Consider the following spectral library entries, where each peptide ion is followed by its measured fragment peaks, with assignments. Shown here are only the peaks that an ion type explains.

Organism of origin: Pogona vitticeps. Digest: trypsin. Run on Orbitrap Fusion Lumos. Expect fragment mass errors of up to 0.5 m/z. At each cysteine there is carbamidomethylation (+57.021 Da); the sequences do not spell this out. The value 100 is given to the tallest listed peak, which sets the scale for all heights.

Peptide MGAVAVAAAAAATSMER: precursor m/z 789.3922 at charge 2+
260.1, 15 (b3)
331.2, 14 (a4)
359.2, 6 (b4)
402.2, 9 (a5)
430.3, 18 (b5)
501.3, 14 (a6)
522.3, 7 (y4)
529.2, 10 (b6)
572.3, 12 (a7)
582.4, 6 (b7-H2O)
600.5, 8 (b7)
623.4, 13 (y5)
643.4, 10 (a8)
671.4, 9 (b8)
694.5, 18 (y6)
742.5, 8 (b9)
765.4, 26 (y7)
836.4, 35 (y8)
907.4, 45 (y9)
978.5, 54 (y10)
1049.5, 100 (y11)
1148.6, 54 (y12)
1219.6, 53 (y13)
Estimated probability: 99%

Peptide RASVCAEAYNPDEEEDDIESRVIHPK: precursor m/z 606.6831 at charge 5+
244.2, 32 (y2)
287.8, 9 (b5++)
315.3, 11 (b3)
381.3, 8 (y3)
386.4, 14 (a4)
414.4, 44 (b4)
423.4, 9 (b8++)
483.4, 31 (y8++)
540.1, 21 (y9++)
574.4, 31 (b5)
603.3, 26 (prec-H2O^5)
617.4, 10 (a6)
645.4, 33 (b6)
655.1, 43 (y11++)
674.8, 15 (y17+++)
719.6, 54 (y12++)
774.5, 40 (b7)
784.1, 48 (y13++)
839.7, 25 (y14-H2O++)
845.4, 40 (b8)
848.7, 52 (y14++)
906.2, 24 (y15++ or y23+++)
945.7, 24 (y16-H2O++)
954.7, 100 (y16++)
1008.5, 19 (b9)
1011.7, 23 (y17++)
1093.3, 11 (y18++)
1122.5, 26 (b10)
Estimated probability: 99%